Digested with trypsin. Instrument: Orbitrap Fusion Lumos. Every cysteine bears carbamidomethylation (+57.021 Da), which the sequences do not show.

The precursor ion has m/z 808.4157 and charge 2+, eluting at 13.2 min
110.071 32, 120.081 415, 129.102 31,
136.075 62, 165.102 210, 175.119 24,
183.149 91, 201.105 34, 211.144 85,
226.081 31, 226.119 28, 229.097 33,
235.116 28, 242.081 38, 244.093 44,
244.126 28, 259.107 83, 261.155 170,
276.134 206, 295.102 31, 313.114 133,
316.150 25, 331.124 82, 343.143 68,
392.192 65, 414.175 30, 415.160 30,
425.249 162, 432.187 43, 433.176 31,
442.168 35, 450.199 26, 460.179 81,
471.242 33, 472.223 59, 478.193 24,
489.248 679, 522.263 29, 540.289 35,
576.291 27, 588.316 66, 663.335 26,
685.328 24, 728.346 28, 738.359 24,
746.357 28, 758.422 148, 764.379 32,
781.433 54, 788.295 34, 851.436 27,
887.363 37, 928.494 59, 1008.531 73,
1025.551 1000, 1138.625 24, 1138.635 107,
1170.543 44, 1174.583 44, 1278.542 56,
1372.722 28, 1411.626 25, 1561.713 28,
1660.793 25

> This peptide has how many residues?
The peptide is 13 residues long.

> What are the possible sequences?
ENSFLPFQIDHIR (confidence 99%)

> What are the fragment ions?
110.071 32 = Imm-H, 120.081 415 = Imm-F, 129.102 31 = n/a,
136.075 62 = n/a, 165.102 210 = n/a, 175.119 24 = y1,
183.149 91 = int LP-CO, 201.105 34 = n/a, 211.144 85 = int LP,
226.081 31 = b2-H2O, 226.119 28 = n/a, 229.097 33 = n/a,
235.116 28 = n/a, 242.081 38 = n/a, 244.093 44 = b2,
244.126 28 = n/a, 259.107 83 = n/a, 261.155 170 = n/a,
276.134 206 = int FQ, 295.102 31 = n/a, 313.114 133 = b3-H2O,
316.150 25 = n/a, 331.124 82 = b3, 343.143 68 = n/a,
392.192 65 = n/a, 414.175 30 = n/a, 415.160 30 = n/a,
425.249 162 = n/a, 432.187 43 = n/a, 433.176 31 = n/a,
442.168 35 = n/a, 450.199 26 = a4, 460.179 81 = b4-H2O,
471.242 33 = n/a, 472.223 59 = n/a, 478.193 24 = b4,
489.248 679 = n/a, 522.263 29 = n/a, 540.289 35 = y4,
576.291 27 = n/a, 588.316 66 = n/a, 663.335 26 = n/a,
685.328 24 = n/a, 728.346 28 = n/a, 738.359 24 = int PFQIDH,
746.357 28 = n/a, 758.422 148 = n/a, 764.379 32 = n/a,
781.433 54 = y6, 788.295 34 = n/a, 851.436 27 = n/a,
887.363 37 = n/a, 928.494 59 = y7, 1008.531 73 = y8-NH3,
1025.551 1000 = y8, 1138.625 24 = n/a, 1138.635 107 = y9,
1170.543 44 = n/a, 1174.583 44 = n/a, 1278.542 56 = n/a,
1372.722 28 = y11, 1411.626 25 = n/a, 1561.713 28 = n/a,
1660.793 25 = n/a

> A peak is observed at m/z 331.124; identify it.
Identity of m/z 331.124: b3 - the first 3 residues (ENS), charge 1+.